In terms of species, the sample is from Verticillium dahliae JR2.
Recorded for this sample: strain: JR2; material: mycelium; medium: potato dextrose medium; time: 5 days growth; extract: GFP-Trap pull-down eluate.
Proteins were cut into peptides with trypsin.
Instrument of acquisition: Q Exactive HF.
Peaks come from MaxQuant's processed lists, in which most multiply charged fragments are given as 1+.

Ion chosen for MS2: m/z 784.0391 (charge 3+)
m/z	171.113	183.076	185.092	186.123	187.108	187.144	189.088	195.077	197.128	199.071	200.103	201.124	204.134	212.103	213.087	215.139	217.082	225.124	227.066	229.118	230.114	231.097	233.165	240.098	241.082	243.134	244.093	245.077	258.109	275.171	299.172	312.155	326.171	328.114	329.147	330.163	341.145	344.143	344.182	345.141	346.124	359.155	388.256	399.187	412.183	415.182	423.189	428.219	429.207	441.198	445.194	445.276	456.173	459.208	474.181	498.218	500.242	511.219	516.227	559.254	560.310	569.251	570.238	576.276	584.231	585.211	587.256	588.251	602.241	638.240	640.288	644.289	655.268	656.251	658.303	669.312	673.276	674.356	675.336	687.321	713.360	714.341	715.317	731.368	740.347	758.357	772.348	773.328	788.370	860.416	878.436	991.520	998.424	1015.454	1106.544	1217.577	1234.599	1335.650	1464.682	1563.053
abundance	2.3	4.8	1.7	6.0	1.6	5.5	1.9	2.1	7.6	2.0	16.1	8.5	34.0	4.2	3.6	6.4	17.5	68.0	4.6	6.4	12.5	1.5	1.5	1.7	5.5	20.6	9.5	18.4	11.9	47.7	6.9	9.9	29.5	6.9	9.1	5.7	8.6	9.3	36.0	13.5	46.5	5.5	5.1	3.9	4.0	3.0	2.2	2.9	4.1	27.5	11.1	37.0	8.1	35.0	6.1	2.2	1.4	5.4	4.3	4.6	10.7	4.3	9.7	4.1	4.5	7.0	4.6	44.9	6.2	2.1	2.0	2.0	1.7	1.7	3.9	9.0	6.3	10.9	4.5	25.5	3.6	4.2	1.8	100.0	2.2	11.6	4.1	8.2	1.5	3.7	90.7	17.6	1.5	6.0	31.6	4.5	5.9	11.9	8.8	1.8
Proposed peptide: (ac)-SITDEVAQETQDLFGNDGLAGK (99%)
Elemental formula: C99H156N26O40
Mass error: -0.7 ppm
Explained intensity: 86%
Cleavages seen: 17 of 21
Precursor neutral mass: 2349.095 Da
Residues the ladder does not order: S1-I2, G15-D17, G21-K22
Identified fragments:
171.113  int VA
186.123  y2-H2O
187.108  y2-NH3
189.088  int TD-CO
199.071  int TD-H2O
200.103  int AQ
201.124  int EV-CO
204.134  y2
212.103  int TQ-H2O
213.087  int ET-H2O
215.139  a2
217.082  int TD
225.124  b2-H2O
227.066  int DE-H2O
229.118  int EV
230.114  int TQ
231.097  int ET
240.098  int QE-H2O
243.134  b2
244.093  int QD
245.077  int DE
258.109  int QE
275.171  y3
299.172  int VAQ
312.155  int ITD-H2O
326.171  b3-H2O
328.114  int TDE-H2O
329.147  int AQE
330.163  int ITD
341.145  int QET-H2O
344.143  int DEV
344.182  b3
345.141  int TQD
346.124  int TDE
359.155  int QET
388.256  y4
415.182  int DEVA
441.198  b4-H2O
445.194  int TDEV
445.276  y5
459.208  b4
474.181  int ETQD
570.238  b5-H2O
588.251  b5
669.312  b6-H2O
687.321  b6
713.360  y8-H2O
714.341  y8-NH3
731.368  y8
740.347  b7-H2O
758.357  b7
788.370  y15-NH3++
878.436  y9
991.520  y10
998.424  b9-NH3
1015.454  b9
1106.544  y11
1217.577  y12-NH3
1234.599  y12
1335.650  y13
1464.682  y14